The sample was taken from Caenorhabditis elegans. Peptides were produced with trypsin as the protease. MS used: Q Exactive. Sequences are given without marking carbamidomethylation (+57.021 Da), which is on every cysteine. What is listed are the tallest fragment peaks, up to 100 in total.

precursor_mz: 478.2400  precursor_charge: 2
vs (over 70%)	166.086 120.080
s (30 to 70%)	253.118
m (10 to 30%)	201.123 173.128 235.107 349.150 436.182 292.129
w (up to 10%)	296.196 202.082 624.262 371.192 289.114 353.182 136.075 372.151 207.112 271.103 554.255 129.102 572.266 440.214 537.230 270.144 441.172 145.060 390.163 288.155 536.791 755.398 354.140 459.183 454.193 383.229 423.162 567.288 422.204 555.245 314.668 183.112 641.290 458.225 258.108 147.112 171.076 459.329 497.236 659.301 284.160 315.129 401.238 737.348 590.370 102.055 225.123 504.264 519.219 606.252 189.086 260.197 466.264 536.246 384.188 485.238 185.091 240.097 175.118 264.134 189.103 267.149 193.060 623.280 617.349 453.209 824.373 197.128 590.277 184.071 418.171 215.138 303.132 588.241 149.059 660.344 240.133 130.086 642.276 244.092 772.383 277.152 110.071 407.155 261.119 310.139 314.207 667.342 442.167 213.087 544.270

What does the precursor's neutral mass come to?
In daltons, 954.465, from (m/z − 1.00728) × 2.

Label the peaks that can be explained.
imm F 120.08, internal-SG 145.06, y1 166.09, internal-ST-H2O 171.08, a2 173.13, b2-H2O 183.11, internal-SGG-H2O 184.07, internal-ST 189.09, b2 201.12, internal-SGG 202.08, y2-H2O 235.11, y2 253.12, internal-SIS-H2O 270.14, internal-SIS 288.16, internal-SGGS 289.11, y3-H2O 292.13, b3-H2O 296.20, internal-TSGG 303.13, y3 310.14, b3 314.21, y4-H2O 349.15, b4-H2O 383.23, b4 401.24, y5-H2O 436.18, y5 454.19, y6-H2O 537.23, y6 555.25, y7-H2O 624.26, y7 642.28, y8-H2O 737.35, b9-H2O 772.38, y9-H2O 824.37

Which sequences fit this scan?
1. ISISTSGGSF | high, 99%